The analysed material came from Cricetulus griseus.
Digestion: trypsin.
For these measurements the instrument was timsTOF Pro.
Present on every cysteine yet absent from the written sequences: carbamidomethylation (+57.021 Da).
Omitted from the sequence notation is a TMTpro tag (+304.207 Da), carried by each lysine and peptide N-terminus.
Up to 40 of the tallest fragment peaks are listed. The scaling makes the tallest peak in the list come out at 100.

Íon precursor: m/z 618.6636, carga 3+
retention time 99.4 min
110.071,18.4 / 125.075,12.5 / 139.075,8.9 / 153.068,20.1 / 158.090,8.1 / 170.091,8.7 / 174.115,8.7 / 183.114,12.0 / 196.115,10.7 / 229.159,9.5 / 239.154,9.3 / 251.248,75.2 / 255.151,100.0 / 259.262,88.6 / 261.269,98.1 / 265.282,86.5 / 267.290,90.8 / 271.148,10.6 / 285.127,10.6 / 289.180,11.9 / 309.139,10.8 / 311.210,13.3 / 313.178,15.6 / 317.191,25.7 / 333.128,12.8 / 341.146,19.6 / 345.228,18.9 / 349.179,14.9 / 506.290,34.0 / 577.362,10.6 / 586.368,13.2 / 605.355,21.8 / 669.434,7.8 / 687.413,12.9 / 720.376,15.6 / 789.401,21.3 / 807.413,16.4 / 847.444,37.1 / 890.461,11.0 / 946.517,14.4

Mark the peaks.
y1-NH3 = 158.090 | b3 = 506.290 | a4 = 577.362 | y5 = 586.368 | b4 = 605.355 | y6 = 687.413 | b5 = 720.376 | b6-H2O = 789.401 | b6 = 807.413 | y7 = 847.444 | b7-H2O = 890.461 | y8 = 946.517

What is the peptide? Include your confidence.
SGGVDSTVCTALLNR
Certainty: confident

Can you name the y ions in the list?
y5, y6, y7 and y8.

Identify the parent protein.
GMP synthase (glutamine-hydrolyzing) (I79_004230, G3H229), residues 244 to 258 (shared; other genes: 2).

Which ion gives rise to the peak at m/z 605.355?
Peak at m/z 605.355, assigned b4: the first 4 residues (SGGV), charge 1+.